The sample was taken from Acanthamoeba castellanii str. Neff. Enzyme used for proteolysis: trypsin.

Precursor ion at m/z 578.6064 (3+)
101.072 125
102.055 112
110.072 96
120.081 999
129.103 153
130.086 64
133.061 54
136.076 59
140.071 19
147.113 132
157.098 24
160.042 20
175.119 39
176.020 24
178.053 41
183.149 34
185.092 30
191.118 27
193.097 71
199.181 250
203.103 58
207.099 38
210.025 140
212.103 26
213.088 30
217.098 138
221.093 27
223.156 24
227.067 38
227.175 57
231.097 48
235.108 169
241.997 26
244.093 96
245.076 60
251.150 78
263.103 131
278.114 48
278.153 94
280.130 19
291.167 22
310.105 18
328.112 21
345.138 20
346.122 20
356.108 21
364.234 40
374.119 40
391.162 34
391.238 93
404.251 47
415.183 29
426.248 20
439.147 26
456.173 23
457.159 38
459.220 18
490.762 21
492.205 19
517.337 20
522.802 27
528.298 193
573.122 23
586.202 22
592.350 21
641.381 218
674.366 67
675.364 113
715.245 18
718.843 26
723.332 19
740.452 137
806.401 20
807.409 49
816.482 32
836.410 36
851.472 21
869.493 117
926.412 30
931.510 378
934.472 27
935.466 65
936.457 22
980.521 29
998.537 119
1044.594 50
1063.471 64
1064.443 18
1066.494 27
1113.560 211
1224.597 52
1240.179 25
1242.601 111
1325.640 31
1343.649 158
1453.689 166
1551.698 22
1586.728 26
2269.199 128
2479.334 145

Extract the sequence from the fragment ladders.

The precursor sits at m/z 578.6064 with charge 3+, so the neutral mass is 1732.797 Da.

y series (read from the C-terminus; start 19.018, water plus a proton):
y1 147.113: +128.095 = K
y2 278.153: +131.040 = M
y3 391.238: +113.085 = L/I
y4 528.298: +137.060 = H
y5 641.381: +113.083 = L/I
y6 740.452: +99.071 = V
y7 869.493: +129.041 = E
y8 998.537: +129.044 = E
y9 1113.560: +115.023 = D
y10 1242.601: +129.041 = E
y11 1343.649: +101.048 = T
y13 1586.728: +243.079 = a gap consistent with D + Q, or E + N
Remaining mass between the last y ion and MH+: 147.08 = F

For the b series, read from the N-terminus and start from a proton (1.007):
b2 263.103: +262.096 = a gap consistent with D + F, or M + M
b3 391.162: +128.059 = Q
b4 492.205: +101.043 = T

From b 263.103, y 1586.728 and the neutral mass: 115.02 = D

Result: FDQTEDEEVLHLMK, 1732.798 Da (calculated). The masses do not tell L from I, so that choice is not read from the ladders.

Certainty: almost certain, 99%
Identified fragments:
immonium Q: 101.072
immonium E: 102.055
immonium H: 110.072
immonium F: 120.081
y1-H2O: 129.103
y1-NH3: 130.086
y1: 147.113
int TE-CO: 203.103
int TE-H2O: 213.088
int LH-CO: 223.156
int ED-H2O: 227.067
int TE: 231.097
a2: 235.108
int DQ: 244.093
int ED: 245.076
int LH: 251.150
b2: 263.103
y2: 278.153
int TED-H2O: 328.112
int DQT: 345.138
int TED: 346.122
int EDE-H2O: 356.108
int LHL: 364.234
int EDE: 374.119
b3: 391.162
y3: 391.238
y7-H2O²⁺: 426.248
y8-H2O²⁺: 490.762
b4: 492.205
y4: 528.298
y5: 641.381
y6: 740.452
y7-H2O: 851.472
y7: 869.493
y8-H2O: 980.521
y8: 998.537
y9: 1113.560
y10-H2O: 1224.597
y10: 1242.601
y11-H2O: 1325.640
y11: 1343.649
y12-H2O: 1453.689
y13: 1586.728